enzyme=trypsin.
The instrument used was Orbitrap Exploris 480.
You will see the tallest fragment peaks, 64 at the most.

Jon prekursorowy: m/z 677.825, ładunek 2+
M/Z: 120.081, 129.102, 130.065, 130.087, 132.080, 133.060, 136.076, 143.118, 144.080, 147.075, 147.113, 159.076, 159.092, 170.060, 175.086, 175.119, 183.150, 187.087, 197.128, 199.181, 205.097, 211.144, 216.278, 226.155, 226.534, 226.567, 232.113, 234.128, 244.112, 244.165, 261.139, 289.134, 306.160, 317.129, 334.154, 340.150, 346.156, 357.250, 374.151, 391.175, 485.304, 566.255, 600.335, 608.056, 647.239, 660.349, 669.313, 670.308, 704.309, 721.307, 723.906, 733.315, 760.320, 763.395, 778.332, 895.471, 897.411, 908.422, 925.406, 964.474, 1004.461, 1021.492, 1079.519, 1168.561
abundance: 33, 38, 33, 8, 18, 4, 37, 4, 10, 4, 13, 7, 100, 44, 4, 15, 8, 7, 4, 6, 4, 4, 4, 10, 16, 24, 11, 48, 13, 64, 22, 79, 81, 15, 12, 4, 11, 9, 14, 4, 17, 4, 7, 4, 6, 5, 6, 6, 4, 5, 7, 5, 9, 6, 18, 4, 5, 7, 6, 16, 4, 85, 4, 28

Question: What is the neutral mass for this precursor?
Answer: 1353.635 Da, from (m/z − 1.00728) × 2.

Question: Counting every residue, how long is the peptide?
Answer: The peptide is 12 residues long.

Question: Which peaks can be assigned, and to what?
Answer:
147.113  y1 +K
244.165  y2 +P
357.250  y3 +L
485.304  y4 +Q
600.335  y5 +D
763.395  y6 +Y
964.474  y9 +GGS
1021.492  y10 +G
1168.561  y11 +F
334.154  b2 +WF
391.175  b3 +G
129.102  y1-H2O
130.087  y1-NH3
226.155  y2-H2O
1004.461  y10-NH3
306.160  a2
669.313  p-NH3²⁺
183.150  int(LP-CO)
205.097  int(FG)
211.144  int(LP)
120.081  F immonium
136.076  Y immonium
159.092  W immonium

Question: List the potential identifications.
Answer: WFGGGSYDQLPK
Confidence: 0.99

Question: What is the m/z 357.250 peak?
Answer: The ion at m/z 357.250 is y3, corresponding to the last 3 residues (LPK), charge 1+.